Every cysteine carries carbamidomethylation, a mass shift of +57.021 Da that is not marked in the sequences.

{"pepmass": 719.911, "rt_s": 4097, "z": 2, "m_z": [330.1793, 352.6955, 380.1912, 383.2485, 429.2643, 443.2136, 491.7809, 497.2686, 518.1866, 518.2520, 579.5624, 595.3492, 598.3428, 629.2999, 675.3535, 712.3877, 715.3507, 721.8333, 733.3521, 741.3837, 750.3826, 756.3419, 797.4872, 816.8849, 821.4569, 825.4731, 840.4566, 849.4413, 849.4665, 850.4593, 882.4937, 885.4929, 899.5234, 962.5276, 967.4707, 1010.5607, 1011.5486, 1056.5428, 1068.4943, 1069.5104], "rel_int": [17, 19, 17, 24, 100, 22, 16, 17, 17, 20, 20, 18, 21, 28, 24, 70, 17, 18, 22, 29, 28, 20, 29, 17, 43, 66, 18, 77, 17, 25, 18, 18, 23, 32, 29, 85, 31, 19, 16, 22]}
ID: VAVLGASGGIGQPLSL
Probability: 80%
Not ruled out: none found
Fragment assignments: 429.2643 [y4] | 598.3428 [b7] | 712.3877 [b9] | 825.4731 [b10] | 882.4937 [b11] | 1010.5607 [b12] | 1056.5428 [y12]

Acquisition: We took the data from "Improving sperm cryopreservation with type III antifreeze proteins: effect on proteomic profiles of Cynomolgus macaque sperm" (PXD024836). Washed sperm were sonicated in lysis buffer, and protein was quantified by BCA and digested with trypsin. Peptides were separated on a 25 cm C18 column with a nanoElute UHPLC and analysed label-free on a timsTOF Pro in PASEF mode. Sample conditions: organism: Macaca fascicularis; material: sperm. Digestion was done with trypsin. The instrument in this experiment was timsTOF Pro.